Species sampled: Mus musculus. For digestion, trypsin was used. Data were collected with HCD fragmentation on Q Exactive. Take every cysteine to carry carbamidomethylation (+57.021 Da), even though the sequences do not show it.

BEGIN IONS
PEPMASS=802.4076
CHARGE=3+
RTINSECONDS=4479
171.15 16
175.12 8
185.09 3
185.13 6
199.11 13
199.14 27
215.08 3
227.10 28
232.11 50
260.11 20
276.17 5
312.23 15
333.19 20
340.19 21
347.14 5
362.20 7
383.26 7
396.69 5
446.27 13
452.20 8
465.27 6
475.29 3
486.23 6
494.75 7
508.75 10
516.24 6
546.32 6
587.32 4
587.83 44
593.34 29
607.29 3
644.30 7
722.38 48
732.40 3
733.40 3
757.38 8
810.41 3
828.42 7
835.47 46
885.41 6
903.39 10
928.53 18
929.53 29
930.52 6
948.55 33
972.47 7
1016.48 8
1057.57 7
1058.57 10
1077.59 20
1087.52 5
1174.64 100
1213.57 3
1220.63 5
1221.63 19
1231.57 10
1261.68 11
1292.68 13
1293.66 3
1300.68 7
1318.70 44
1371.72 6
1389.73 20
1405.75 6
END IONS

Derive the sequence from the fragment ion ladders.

The neutral mass is 2404.201 Da for the 3+ precursor at m/z 802.4076.

y ions in order from the C-terminus, measured from water plus a proton (19.018):
y1 175.12: +156.10 = R
y2 276.17: +101.05 = T
y3 333.19: +57.02 = G
y4 446.27: +113.08 = L/I
y5 593.34: +147.07 = F
y6 722.38: +129.04 = E
y7 835.47: +113.09 = L/I
y8 948.55: +113.08 = L/I
y9 1077.59: +129.04 = E
y10 1174.64: +97.05 = P
y11 1261.68: +87.04 = S
y12 1318.70: +57.02 = G
y13 1389.73: +71.03 = A
Taking the last y ion from MH+ leaves 1015.48 = residues not identified by this step

With a proton (1.007) as the starting point, the b ladder from the N-terminus reads:
b2 260.11: +259.10 = a gap that could be C(+57.02) + V, or M + Q
b3 347.14: +87.03 = S
b? 903.39: +556.25 = residues not identified by this step
b? 1016.48: +113.09 = L/I
b? 1087.52: +71.04 = A
b? 1231.57: +144.05 = a gap that could be G + S

Sequence with mass gaps: {259.10}S{556.25}LAGSPELLEFLGTR. Each L may be isoleucine.

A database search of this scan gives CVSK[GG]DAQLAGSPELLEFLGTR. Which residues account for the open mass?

Gap 259.10 -> C[Carbamidomethyl]V (259.099)
Gap 556.25 -> K[GG]DAQ (556.261)
Whole peptide: calculated 2404.206 Da, measured 2404.201.

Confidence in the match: confident, 99%
Annotated peaks:
- 1174.64: y10
- 232.11: a2
- 722.38: y6
- 835.47: y7
- 1318.70: y12
- 587.83: y10++
- 948.55: y8
- 593.34: y5
- 227.10: internal PE
- 340.19: internal PEL
- 333.19: y3
- 260.11: b2
- 1077.59: y9
- 1389.73: y13
- 446.27: y4
- 199.11: internal PE-CO
- 1261.68: y11
- 1231.57: b11
- 903.39: b7
- 508.75: b8++
- 1016.48: b8
- 452.20: b7++
- 175.12: y1
- 1300.68: y12-H2O
- 1371.72: y13-H2O
- 185.13: internal LA
- 276.17: y2
- 1087.52: b9
- 347.14: b3
- 1213.57: b11-H2O
- 185.09: internal SP
- 607.29: b11-H2O++